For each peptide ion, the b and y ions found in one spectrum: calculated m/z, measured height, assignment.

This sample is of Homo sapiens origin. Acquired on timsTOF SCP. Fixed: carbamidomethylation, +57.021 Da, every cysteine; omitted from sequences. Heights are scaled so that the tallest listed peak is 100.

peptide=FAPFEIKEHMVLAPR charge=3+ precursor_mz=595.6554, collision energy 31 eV
272.172 : 45 "y2", 316.166 : 18 "b3", 343.209 : 39 "y3", 343.705 : 44 "y6++", 412.234 : 41 "y7++", 456.293 : 88 "y4",
476.755 : 48 "y8++", 540.803 : 46 "y9++", 555.361 : 83 "y5", 597.345 : 84 "y10++", 661.866 : 81 "y11++", 686.402 : 50 "y6",
705.361 : 16 "b6", 735.400 : 83 "y12++", 757.397 : 18 "b13++", 783.927 : 69 "y13++", 823.461 : 82 "y7", 952.503 : 100 "y8",
1080.598 : 31 "y9", 1193.682 : 14 "y10"

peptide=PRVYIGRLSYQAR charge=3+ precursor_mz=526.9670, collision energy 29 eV
254.161 : 29 "b2", 374.215 : 39 "y3", 421.753 : 100 "b7++", 447.251 : 32 "y7++", 475.762 : 38 "y8++", 516.293 : 49 "b4",
521.811 : 38 "b9++", 537.278 : 30 "y4", 613.836 : 30 "y10++", 624.310 : 60 "y5", 629.377 : 30 "b5", 663.370 : 26 "y11++",
667.372 : 46 "b11++", 686.398 : 6 "b6", 737.394 : 15 "y6"

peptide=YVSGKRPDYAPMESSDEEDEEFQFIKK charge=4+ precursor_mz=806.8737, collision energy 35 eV
263.139 : 78 "b2", 332.213 : 45 "y5++", 350.171 : 52 "b3", 388.292 : 59 "y3", 533.769 : 17 "b9++", 534.790 : 51 "y8++",
535.360 : 64 "y4", 569.288 : 52 "b10++", 592.303 : 29 "y9++", 617.814 : 43 "b11++", 663.419 : 47 "y5", 683.335 : 67 "b12++",
691.389 : 53 "b6", 721.346 : 41 "y11++", 747.856 : 55 "b13++", 791.372 : 51 "b14++", 810.487 : 37 "y6", 834.888 : 54 "b15++",
865.891 : 38 "y14++", 892.401 : 44 "b16++", 903.468 : 34 "b8", 930.413 : 100 "y15++", 1021.444 : 29 "b18++", 1137.569 : 27 "b10",
1183.599 : 21 "y9"

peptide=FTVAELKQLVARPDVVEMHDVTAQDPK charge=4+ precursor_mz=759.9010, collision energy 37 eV
244.166 : 100 "y2", 249.123 : 69 "b2", 348.192 : 26 "b3", 359.193 : 19 "y3", 379.706 : 50 "y7++", 419.229 : 28 "b4",
487.251 : 26 "y4", 505.749 : 24 "y9++", 548.271 : 28 "b5", 558.288 : 29 "y5", 565.334 : 33 "b10++", 571.269 : 24 "y10++",
600.853 : 15 "b11++", 635.790 : 16 "y11++", 659.336 : 32 "y6", 661.356 : 27 "b6", 678.904 : 30 "b12++", 758.404 : 20 "y7",
784.943 : 36 "b14++", 792.372 : 16 "y14++", 840.898 : 29 "y15++", 873.431 : 25 "y8", 884.012 : 27 "b16++", 917.509 : 8 "b8",
1004.002 : 19 "y18++", 1010.490 : 19 "y9", 1014.053 : 24 "b18++", 1030.593 : 22 "b9", 1189.630 : 18 "b21++"

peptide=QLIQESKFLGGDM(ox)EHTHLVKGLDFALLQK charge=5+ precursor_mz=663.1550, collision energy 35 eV
242.150 : 25 "b2", 275.171 : 38 "y2", 355.234 : 79 "b3", 388.255 : 93 "y3", 414.235 : 51 "b7++", 474.282 : 38 "y8++",
483.293 : 71 "b4", 501.340 : 21 "y4", 544.311 : 44 "b9++", 566.840 : 85 "y10++", 572.377 : 23 "y5", 616.374 : 67 "y11++",
672.916 : 45 "y12++", 699.367 : 43 "b6", 719.445 : 26 "y6", 741.446 : 39 "y13++", 791.969 : 40 "y14++", 827.462 : 60 "b7",
834.472 : 100 "y7", 860.499 : 57 "y15++", 947.556 : 32 "y8", 998.538 : 8 "y17++", 1004.578 : 8 "y9", 1144.636 : 34 "b10",
1231.741 : 27 "y11"

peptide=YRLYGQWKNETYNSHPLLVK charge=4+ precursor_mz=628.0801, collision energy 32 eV
320.172 : 57 "b2", 327.174 : 49 "b5++", 353.734 : 56 "y6++", 359.265 : 26 "y3", 391.203 : 70 "b6++", 397.250 : 98 "y7++",
472.349 : 12 "y4", 484.243 : 51 "b7++", 569.402 : 27 "y5", 586.327 : 100 "y10++", 596.319 : 75 "b4", 653.341 : 54 "b5",
669.833 : 75 "b10++", 706.461 : 63 "y6", 707.870 : 15 "y12++", 720.357 : 51 "b11++", 771.917 : 61 "y13++", 781.399 : 53 "b6",
793.493 : 44 "y7", 801.889 : 56 "b12++", 858.910 : 58 "b13++", 907.536 : 49 "y8", 967.478 : 25 "b7", 970.956 : 31 "b15++"

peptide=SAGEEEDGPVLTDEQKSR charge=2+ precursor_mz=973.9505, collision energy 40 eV
345.140 : 59 "b4", 390.246 : 11 "y3", 474.183 : 67 "b5", 518.305 : 58 "y4", 603.226 : 73 "b6", 647.347 : 64 "y5",
718.253 : 43 "b7", 775.274 : 100 "b8", 863.422 : 41 "y7", 976.506 : 24 "y8", 1229.648 : 38 "y11"

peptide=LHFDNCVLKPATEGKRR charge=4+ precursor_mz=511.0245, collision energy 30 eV
251.150 : 23 "b2", 398.219 : 23 "b3", 409.236 : 63 "y7++", 457.762 : 100 "y8++", 513.246 : 23 "b4", 521.809 : 31 "y9++",
578.352 : 34 "y10++", 645.379 : 17 "y5", 787.319 : 43 "b6", 817.464 : 14 "y7", 914.517 : 27 "y8"

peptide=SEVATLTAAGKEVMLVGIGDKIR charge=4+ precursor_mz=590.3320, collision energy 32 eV
217.082 : 43 "b2", 294.677 : 45 "y5++", 316.150 : 44 "b3", 379.730 : 33 "y7++", 387.187 : 30 "b4", 416.298 : 42 "y3",
429.264 : 30 "y8++", 488.235 : 30 "b5", 531.325 : 24 "y4", 588.346 : 100 "y5", 601.319 : 27 "b6", 701.430 : 45 "y6",
729.429 : 26 "y13++", 758.452 : 19 "y7", 793.458 : 39 "y15++", 857.520 : 12 "y8"